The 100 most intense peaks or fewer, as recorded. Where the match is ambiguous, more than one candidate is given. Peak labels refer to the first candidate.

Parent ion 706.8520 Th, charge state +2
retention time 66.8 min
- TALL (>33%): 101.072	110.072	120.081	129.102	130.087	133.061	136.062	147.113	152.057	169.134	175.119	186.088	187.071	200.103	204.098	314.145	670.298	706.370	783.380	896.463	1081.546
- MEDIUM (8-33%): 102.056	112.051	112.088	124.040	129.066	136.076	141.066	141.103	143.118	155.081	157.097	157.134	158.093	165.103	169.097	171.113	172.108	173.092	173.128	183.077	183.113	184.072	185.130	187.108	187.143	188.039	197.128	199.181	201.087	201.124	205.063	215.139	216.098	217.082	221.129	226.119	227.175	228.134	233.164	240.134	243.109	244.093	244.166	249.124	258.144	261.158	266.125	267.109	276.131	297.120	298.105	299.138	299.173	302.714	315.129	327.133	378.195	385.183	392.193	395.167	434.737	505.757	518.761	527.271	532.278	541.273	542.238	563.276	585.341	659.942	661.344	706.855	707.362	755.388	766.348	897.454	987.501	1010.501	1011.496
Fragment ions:
mz,ion
133.061,y1
204.098,y2
276.131,b2
542.238,b4
670.298,b5
783.380,b6
392.193,b6(2+)
896.463,b7
1010.501,b8
505.757,b8(2+)
1081.546,b9
541.273,b9(2+)
186.088,y2-H2O
187.071,y2-NH3
314.145,y3-H2O
315.129,y3-NH3
385.183,y4-H2O
766.348,b6-NH3
755.388,a6
706.855,parent(2+)
299.173,internal LNA
395.167,internal QEH
101.072,Q immonium
102.056,E immonium
110.072,H immonium
120.081,F immonium
707.362,parent(2+) 13C
1011.496,b8 13C
Candidates, best first:
- FQEHQLLNAQAN (almost certain)
Calculated monoisotopic mass: 1411.6844 Da | Precursor mass error: +3.6 ppm | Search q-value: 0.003 | Taxon: Caenorhabditis elegans | Precursor neutral mass: 1411.689 Da

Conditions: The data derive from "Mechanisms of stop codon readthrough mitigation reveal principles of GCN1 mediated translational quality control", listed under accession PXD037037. The study covers Caenorhabditis elegans and Homo sapiens. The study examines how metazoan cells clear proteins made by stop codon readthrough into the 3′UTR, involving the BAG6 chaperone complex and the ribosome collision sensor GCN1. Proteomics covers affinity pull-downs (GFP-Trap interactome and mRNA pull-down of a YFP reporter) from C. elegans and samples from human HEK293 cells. Digest: trypsin. Instrument used: Q Exactive HF. Fragmentation used: HCD.